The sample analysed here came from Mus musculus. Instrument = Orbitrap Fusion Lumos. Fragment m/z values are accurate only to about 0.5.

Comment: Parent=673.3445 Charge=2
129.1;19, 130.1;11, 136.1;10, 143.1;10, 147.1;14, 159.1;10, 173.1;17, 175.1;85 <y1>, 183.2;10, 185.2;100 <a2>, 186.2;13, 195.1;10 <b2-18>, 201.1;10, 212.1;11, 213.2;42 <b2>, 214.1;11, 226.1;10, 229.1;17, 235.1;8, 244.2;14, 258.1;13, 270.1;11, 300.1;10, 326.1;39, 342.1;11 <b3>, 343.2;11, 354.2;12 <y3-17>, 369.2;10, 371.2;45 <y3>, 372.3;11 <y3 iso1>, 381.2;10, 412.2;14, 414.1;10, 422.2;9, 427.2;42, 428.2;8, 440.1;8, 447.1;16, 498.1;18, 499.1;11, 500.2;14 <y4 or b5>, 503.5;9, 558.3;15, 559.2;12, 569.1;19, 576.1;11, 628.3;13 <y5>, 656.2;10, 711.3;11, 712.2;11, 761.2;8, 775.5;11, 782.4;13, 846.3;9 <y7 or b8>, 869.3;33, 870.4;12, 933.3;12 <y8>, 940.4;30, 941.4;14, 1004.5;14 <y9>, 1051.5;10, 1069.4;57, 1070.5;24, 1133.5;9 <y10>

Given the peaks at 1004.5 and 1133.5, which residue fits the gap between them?
The interval measures 129.0 and matches glutamate (E), residue mass 129.0.

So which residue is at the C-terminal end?
R, arginine.

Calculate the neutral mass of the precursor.
Mass (neutral) 1344.674 Da, computed as (m/z − 1.00728) × 2.

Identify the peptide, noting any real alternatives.
LVEASAM[Oxidation]QEPVR, 99%

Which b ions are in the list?
b2 and b3.